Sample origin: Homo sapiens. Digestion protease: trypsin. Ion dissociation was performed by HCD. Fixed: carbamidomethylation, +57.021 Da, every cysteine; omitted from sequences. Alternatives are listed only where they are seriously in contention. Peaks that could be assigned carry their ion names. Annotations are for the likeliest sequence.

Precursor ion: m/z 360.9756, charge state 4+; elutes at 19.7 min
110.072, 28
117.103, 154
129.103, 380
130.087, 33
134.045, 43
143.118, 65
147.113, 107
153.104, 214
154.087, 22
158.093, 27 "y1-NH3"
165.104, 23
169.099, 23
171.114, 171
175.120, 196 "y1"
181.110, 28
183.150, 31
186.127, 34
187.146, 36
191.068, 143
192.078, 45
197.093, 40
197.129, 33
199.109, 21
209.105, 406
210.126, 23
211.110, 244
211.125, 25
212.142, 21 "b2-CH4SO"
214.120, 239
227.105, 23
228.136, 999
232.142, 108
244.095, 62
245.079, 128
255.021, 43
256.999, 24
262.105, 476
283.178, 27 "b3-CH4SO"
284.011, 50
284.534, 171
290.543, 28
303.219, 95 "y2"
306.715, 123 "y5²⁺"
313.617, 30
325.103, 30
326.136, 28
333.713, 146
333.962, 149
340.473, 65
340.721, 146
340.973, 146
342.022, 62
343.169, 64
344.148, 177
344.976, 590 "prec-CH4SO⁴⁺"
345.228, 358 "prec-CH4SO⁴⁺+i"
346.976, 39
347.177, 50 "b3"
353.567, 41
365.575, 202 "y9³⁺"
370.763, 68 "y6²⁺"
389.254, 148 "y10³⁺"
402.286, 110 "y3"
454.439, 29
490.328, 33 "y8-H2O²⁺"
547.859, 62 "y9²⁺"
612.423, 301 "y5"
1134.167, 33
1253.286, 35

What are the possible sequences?
M[+15.9949]KAPEKKPLVKR - very strong

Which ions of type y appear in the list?
y1, y2, y3, y5, y6, y9 and y10.